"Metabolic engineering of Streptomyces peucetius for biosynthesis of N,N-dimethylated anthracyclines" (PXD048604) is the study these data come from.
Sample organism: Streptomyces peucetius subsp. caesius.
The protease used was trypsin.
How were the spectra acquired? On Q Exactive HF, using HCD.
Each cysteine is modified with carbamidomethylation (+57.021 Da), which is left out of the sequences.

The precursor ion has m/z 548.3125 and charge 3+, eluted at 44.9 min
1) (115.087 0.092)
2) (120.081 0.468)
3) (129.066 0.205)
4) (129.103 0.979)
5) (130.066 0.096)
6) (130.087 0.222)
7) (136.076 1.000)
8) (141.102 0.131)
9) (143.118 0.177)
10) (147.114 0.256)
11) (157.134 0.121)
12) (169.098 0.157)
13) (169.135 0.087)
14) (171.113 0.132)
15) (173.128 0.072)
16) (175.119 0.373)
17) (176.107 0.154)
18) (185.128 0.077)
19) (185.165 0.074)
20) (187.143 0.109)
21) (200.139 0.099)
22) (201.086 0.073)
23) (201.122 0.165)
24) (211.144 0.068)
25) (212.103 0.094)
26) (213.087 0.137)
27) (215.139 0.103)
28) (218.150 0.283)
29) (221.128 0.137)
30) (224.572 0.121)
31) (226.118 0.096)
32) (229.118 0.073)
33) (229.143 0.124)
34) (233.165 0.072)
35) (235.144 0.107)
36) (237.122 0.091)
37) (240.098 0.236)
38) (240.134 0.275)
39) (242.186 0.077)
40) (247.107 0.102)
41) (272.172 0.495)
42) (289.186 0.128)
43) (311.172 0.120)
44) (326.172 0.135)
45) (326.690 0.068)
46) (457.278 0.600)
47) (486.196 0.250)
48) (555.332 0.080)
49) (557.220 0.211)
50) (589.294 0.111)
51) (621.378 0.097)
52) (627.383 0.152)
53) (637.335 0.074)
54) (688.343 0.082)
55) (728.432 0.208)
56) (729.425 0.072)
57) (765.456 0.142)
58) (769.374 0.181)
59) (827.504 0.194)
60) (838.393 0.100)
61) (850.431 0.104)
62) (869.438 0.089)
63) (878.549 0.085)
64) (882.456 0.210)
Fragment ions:
147.11: y1
218.15: y2
289.19: y3
457.28: y5
229.14: y5++
627.38: y7
728.43: y8
827.50: y9
240.10: b2
129.10: y1-H2O
130.09: y1-NH3
200.14: y2-H2O
201.12: y2-NH3
486.20: b4-H2O
212.10: a2
240.13: PAA internal
311.17: PAAA internal
136.08: imm Y
Sequence: [-17.0265]-QQYTAIKVTGIPAAAK - 0.99
Mods: cyclisation to pyroglutamate on the N-terminus; Chemical formula: C75H123N19O22; Calculated monoisotopic mass: 1641.9090 Da; Mass error: +4.1 ppm; Intensity explained: 47%; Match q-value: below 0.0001; Order taken from the database: Q1-Q2, Y3-K7, G10-I11, P12-A13